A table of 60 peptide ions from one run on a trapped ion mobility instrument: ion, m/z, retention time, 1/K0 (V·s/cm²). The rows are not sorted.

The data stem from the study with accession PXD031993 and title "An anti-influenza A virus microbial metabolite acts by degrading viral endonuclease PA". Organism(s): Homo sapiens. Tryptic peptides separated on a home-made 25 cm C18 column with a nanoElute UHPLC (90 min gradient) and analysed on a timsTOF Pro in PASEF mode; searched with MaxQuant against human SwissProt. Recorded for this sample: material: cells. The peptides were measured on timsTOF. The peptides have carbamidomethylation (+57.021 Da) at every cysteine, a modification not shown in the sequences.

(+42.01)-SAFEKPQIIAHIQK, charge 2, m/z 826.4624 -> 1/K0 1.117, RT 45.6 min
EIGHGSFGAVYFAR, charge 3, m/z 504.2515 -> 1/K0 0.834, RT 47.0 min
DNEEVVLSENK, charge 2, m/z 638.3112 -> 1/K0 0.933, RT 23.1 min
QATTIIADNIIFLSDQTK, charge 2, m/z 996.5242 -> 1/K0 1.197, RT 79.5 min
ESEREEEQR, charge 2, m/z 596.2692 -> 1/K0 0.883, RT 4.0 min
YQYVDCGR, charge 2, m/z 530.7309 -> 1/K0 0.871, RT 15.4 min
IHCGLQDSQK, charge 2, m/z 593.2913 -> 1/K0 0.914, RT 7.7 min
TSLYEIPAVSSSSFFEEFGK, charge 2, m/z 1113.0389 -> 1/K0 1.253, RT 84.6 min
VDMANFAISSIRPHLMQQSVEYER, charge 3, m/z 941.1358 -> 1/K0 1.080, RT 67.5 min
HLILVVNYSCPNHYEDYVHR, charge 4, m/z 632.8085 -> 1/K0 0.877, RT 47.1 min
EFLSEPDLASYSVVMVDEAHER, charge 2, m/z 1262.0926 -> 1/K0 1.339, RT 75.4 min
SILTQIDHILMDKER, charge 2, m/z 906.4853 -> 1/K0 1.130, RT 74.6 min
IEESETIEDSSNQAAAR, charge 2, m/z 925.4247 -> 1/K0 1.106, RT 19.6 min
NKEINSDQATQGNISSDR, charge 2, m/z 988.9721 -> 1/K0 1.138, RT 10.0 min
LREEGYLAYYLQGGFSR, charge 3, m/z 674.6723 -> 1/K0 0.870, RT 67.8 min
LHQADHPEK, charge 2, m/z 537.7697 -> 1/K0 0.862, RT 4.2 min
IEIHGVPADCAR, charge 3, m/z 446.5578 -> 1/K0 0.775, RT 24.6 min
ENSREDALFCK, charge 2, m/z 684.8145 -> 1/K0 0.965, RT 20.5 min
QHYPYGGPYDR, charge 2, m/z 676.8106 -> 1/K0 0.971, RT 18.9 min
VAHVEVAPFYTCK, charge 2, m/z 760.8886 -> 1/K0 1.045, RT 39.0 min
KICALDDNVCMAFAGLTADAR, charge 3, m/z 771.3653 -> 1/K0 0.943, RT 69.9 min
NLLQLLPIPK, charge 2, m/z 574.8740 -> 1/K0 0.910, RT 84.2 min
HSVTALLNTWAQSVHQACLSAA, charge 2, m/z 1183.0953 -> 1/K0 1.291, RT 75.5 min
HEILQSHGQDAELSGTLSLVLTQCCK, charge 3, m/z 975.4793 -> 1/K0 1.209, RT 62.1 min
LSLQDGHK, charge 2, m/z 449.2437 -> 1/K0 0.825, RT 9.8 min
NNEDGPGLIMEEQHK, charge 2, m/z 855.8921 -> 1/K0 1.069, RT 29.3 min
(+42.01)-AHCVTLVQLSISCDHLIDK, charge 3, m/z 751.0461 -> 1/K0 1.024, RT 67.2 min
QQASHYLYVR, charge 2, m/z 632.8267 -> 1/K0 0.960, RT 20.9 min
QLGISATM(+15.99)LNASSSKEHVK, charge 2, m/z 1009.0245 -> 1/K0 1.274, RT 41.8 min
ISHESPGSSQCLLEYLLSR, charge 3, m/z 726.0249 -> 1/K0 0.900, RT 76.3 min
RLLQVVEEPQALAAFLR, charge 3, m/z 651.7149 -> 1/K0 0.969, RT 80.0 min
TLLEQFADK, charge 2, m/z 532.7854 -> 1/K0 0.866, RT 46.8 min
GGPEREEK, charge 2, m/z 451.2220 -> 1/K0 0.812, RT 2.1 min
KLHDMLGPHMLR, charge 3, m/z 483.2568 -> 1/K0 0.835, RT 26.6 min
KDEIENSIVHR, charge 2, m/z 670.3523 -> 1/K0 0.975, RT 15.5 min
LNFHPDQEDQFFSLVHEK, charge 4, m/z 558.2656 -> 1/K0 0.857, RT 61.0 min
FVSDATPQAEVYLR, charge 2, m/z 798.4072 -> 1/K0 1.050, RT 48.3 min
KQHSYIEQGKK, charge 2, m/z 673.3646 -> 1/K0 0.970, RT 6.4 min
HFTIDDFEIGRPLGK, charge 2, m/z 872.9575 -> 1/K0 1.172, RT 57.5 min
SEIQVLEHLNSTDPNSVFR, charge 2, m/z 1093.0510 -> 1/K0 1.259, RT 63.2 min
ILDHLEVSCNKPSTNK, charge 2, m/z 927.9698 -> 1/K0 1.164, RT 22.4 min
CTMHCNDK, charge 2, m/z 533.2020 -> 1/K0 0.860, RT 3.5 min
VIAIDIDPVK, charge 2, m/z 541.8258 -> 1/K0 0.862, RT 57.0 min
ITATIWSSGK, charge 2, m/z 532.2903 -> 1/K0 0.845, RT 37.6 min
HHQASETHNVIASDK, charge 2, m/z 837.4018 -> 1/K0 1.084, RT 7.2 min
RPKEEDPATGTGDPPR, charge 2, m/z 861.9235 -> 1/K0 1.057, RT 7.5 min
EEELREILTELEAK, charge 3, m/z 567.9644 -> 1/K0 0.828, RT 75.0 min
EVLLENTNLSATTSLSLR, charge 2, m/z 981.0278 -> 1/K0 1.190, RT 66.1 min
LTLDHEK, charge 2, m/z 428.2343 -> 1/K0 0.805, RT 9.3 min
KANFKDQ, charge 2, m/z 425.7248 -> 1/K0 0.783, RT 5.7 min
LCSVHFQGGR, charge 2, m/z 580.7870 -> 1/K0 0.911, RT 16.4 min
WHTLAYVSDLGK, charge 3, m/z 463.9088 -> 1/K0 0.771, RT 47.0 min
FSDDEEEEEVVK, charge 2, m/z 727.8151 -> 1/K0 1.007, RT 25.6 min
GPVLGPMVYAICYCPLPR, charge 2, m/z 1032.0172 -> 1/K0 1.248, RT 81.9 min
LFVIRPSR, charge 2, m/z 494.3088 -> 1/K0 0.880, RT 30.6 min
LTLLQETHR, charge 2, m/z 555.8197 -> 1/K0 0.915, RT 26.7 min
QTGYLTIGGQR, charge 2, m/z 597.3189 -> 1/K0 0.907, RT 32.1 min
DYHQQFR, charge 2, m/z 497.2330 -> 1/K0 0.850, RT 10.4 min
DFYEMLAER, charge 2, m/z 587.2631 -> 1/K0 0.901, RT 62.6 min
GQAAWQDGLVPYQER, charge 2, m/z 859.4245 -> 1/K0 1.081, RT 51.3 min